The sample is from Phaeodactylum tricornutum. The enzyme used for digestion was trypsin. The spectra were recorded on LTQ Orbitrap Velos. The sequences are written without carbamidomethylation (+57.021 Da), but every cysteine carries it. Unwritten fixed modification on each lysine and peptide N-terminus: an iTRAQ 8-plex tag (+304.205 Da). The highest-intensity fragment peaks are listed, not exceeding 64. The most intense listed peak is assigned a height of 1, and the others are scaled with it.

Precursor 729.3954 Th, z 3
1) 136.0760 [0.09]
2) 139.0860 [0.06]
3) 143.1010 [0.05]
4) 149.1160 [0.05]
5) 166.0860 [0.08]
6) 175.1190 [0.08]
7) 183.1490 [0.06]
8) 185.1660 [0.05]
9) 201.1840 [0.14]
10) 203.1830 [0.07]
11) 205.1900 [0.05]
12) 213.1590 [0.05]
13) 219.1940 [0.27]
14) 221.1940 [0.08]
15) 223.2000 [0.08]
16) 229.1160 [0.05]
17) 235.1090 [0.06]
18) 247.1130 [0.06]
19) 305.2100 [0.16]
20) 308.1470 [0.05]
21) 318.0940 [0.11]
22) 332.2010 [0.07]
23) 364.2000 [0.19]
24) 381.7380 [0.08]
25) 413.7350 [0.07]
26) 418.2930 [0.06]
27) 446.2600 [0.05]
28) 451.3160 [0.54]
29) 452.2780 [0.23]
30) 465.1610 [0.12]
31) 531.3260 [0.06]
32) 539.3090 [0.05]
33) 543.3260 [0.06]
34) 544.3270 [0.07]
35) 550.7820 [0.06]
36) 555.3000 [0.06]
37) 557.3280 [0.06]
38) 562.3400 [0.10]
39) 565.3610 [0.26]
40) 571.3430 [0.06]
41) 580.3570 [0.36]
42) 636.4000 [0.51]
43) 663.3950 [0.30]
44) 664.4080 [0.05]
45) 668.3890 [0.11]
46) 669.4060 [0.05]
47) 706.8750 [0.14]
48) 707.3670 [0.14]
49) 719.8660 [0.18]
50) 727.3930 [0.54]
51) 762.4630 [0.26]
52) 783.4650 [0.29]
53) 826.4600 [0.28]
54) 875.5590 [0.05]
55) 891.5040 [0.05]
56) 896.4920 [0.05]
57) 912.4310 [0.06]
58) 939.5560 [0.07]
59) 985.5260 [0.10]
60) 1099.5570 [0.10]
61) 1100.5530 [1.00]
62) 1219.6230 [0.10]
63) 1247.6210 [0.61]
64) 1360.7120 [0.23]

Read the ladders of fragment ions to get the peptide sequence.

The precursor's neutral mass is 2185.164 Da, given m/z 729.3954 and charge 3+.

y ions: C-terminus first, starting mass water plus a proton (19.018):
y1 451.3160: +432.2982 = K(+304.21)
y2 580.3570: +129.0410 = E
y3 727.3930: +147.0360 = M(+15.99)
y4 826.4600: +99.0670 = V
Taking the last y ion from MH+ leaves 1359.71 = a stretch of undetermined residues

b ladder, read from the N-terminal end, beginning with a proton (1.007):
b1 452.2780: +451.2707 = F with the terminal +304.21
b2 565.3610: +113.0830 = L/I
b3 636.4000: +71.0390 = A
b4 783.4650: +147.0650 = F
b6 985.5260: +202.0610 = maybe A + M, or D + S; order not shown
b7 1100.5530: +115.0270 = perhaps D
b8 1247.6210: +147.0680 = F
b9 1360.7120: +113.0910 = L/I

These singly charged ions give only part of the sequence: FLAF[202.0610][115.0270]FLVM[Oxidation]EK. Any L could be I.

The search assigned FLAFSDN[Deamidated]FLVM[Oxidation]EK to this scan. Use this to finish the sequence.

The gap of 202.0610 is SD, calculated 202.059.
The gap of 115.0270 is N[Deamidated], calculated 115.027.
Its calculated mass is 2185.159 Da, and the precursor gives 2185.164.

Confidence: very high
Peak annotations:
ion	m/z
LV-CO internal	185.1660
LV internal	213.1590
FS internal	235.1090
whole tag	305.2100
SDN[Deamidated] internal	318.0940
y3-CH4SO²⁺	332.2010
y3²⁺	364.2000
y4-CH4SO²⁺	381.7380
y4²⁺	413.7350
y1	451.3160
b1	452.2780
FSDN[Deamidated] internal	465.1610
b2	565.3610
y2	580.3570
b3	636.4000
y3-CH4SO	663.3950
y3	727.3930
y4-CH4SO	762.4630
b4	783.4650
y4	826.4600
b6	985.5260
b7	1100.5530
a8	1219.6230
b8	1247.6210
b9	1360.7120